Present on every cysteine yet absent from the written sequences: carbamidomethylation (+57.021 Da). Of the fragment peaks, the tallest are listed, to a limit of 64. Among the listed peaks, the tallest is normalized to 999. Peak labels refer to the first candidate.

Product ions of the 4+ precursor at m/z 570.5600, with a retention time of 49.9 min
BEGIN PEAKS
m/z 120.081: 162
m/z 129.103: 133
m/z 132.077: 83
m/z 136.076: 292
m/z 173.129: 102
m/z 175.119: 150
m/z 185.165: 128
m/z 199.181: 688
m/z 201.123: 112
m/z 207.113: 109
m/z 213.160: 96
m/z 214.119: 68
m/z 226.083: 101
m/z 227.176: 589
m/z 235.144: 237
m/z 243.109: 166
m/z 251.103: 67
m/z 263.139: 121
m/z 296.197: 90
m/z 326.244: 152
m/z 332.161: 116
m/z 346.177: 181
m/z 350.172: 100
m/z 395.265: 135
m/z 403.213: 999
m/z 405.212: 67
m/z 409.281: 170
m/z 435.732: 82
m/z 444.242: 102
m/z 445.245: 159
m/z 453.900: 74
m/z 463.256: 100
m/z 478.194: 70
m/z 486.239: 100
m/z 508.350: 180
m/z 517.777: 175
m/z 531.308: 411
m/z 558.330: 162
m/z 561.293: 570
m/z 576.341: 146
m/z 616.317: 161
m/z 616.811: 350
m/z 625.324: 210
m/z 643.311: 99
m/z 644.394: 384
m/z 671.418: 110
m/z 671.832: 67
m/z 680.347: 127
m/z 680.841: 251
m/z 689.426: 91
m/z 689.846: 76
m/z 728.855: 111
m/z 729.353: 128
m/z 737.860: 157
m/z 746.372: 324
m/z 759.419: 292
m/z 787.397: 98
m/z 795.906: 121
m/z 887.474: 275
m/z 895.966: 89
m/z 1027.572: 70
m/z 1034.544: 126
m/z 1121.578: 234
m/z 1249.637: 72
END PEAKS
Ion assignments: y1 +R = 175.119; y3 +PM = 403.213; y4 +K = 531.308; y5 +I = 644.394; y6 +D = 759.419; y7 +Q = 887.474; y7^2 = 444.242; y8 +F = 1034.544; y8^2 = 517.777; y9 +S = 1121.578; y9^2 = 561.293; y10 +Q = 1249.637; y10^2 = 625.324; y12^2 +NQ = 746.372; y13^2 +V = 795.906; y15^2 +SL = 895.966; b2 +IL = 227.176; b3 +V = 326.244; b5 +YS = 576.341; b6 +L = 689.426; y7-NH3^2 = 435.732; y10-H2O^2 = 616.317; y10-NH3^2 = 616.811; y11-H2O^2 = 680.347; y11-NH3^2 = 680.841; y12-NH3^2 = 737.860; y13-NH3^2 = 787.397; b5-H2O = 558.330; b6-H2O = 671.418; a2 = 199.181; int(SL-CO) = 173.129; int(LV-CO) = 185.165; int(SL) = 201.123; int(LV) = 213.160; int(VN) = 214.119; int(VY-CO) = 235.144; int(NQ) = 243.109; int(YS) = 251.103; int(VY) = 263.139; int(VYS-H2O) = 332.161; int(VYS) = 350.172; int(LVYS) = 463.256; int(SFQD) = 478.194; F immonium = 120.081; Y immonium = 136.076
Interpretation: ILVYSLVNQQSFQDIKPMR
Conf.: 99%
Alternatives: none
Modified residues: none; Molecular formula: C103H167N27O29S; Monoisotopic mass: 2278.2144 Da; Precursor error: -1.5 ppm; Cleavages seen: 15 of 18; Observed mass: 2278.211 Da; Order taken from the database: N8-Q9, P17-M18

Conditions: Source species: Homo sapiens. Fragmentation = HCD.